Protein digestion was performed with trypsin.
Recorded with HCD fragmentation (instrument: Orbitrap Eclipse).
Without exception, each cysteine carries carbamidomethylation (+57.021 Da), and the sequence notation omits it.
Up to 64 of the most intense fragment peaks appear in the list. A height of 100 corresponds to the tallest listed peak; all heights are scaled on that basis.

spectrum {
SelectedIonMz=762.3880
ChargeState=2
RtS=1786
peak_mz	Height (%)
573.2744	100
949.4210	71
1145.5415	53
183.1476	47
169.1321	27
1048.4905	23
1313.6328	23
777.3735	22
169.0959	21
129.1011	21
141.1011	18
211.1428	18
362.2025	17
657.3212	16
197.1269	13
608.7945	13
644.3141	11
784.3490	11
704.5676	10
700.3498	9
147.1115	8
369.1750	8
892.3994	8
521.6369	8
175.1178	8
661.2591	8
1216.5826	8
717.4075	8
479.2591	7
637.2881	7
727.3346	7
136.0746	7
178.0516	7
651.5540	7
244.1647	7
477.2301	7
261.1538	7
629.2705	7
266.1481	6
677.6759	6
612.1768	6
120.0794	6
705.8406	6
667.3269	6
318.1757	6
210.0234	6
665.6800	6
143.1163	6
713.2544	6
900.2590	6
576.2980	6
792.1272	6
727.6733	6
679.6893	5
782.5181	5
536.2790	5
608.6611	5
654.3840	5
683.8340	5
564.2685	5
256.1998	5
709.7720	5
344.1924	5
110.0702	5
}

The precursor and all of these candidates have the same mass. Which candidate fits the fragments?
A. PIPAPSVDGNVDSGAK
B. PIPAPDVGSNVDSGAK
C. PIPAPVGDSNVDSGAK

Option C, PIPAPVGDSNVDSGAK.

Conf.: 98%
Labelled peaks:
- y1-H2O, 129.1011
- int PA-CO, 141.1011
- y1, 147.1115
- int PA, 169.0959
- int PV-CO, 169.1321
- a2, 183.1476
- int PV, 197.1269
- b2, 211.1428
- int PAP, 266.1481
- y4-H2O, 344.1924
- y4, 362.2025
- int PVGD, 369.1750
- y5, 477.2301
- y12-H2O 2+, 564.2685
- y12 2+, 573.2744
- y6, 576.2980
- y13 2+, 608.7945
- y14 2+, 657.3212
- y8, 777.3735
- y9, 892.3994
- y10, 949.4210
- y11, 1048.4905
- y12, 1145.5415
- y13, 1216.5826
- y14, 1313.6328